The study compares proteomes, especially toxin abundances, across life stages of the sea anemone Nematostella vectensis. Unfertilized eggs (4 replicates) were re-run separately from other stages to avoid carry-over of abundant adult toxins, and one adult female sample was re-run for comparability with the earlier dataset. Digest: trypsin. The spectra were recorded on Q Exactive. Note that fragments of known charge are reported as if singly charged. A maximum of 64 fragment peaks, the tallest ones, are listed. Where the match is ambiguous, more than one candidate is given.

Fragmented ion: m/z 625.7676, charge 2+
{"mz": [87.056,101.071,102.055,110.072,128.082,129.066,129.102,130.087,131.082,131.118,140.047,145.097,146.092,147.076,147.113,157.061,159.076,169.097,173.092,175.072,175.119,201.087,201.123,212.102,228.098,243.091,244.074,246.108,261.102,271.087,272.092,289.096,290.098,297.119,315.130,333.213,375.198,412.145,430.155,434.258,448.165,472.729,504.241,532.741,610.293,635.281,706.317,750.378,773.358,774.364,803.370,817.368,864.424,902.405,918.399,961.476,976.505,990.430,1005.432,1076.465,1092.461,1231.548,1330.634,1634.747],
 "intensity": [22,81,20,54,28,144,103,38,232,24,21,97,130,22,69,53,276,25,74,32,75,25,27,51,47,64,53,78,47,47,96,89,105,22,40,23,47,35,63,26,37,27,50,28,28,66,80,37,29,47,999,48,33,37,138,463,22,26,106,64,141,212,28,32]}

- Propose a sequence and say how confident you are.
  SASSDPAMEAER - 99%

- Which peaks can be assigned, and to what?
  [(803.37, "y7"), (159.08, "b2"), (131.08, "a2"), (1092.46, "y10"), (918.40, "y8"), (1005.43, "y9"), (290.10, "int(SSD)"), (706.32, "y6"), (246.11, "b3"), (175.12, "y1"), (173.09, "int(EA-CO)"), (635.28, "y5"), (430.16, "b5-H2O"), (157.06, "int(SS-H2O)"), (504.24, "y4"), (375.20, "y3"), (228.10, "b3-H2O"), (315.13, "b4-H2O"), (448.17, "b5"), (175.07, "int(SS)"), (169.10, "int(PA)"), (201.09, "int(EA)"), (147.08, "int(SS-CO)"), (102.06, "immonium E")]

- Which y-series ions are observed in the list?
  y1, y3, y4, y5, y6, y7, y8, y9 and y10.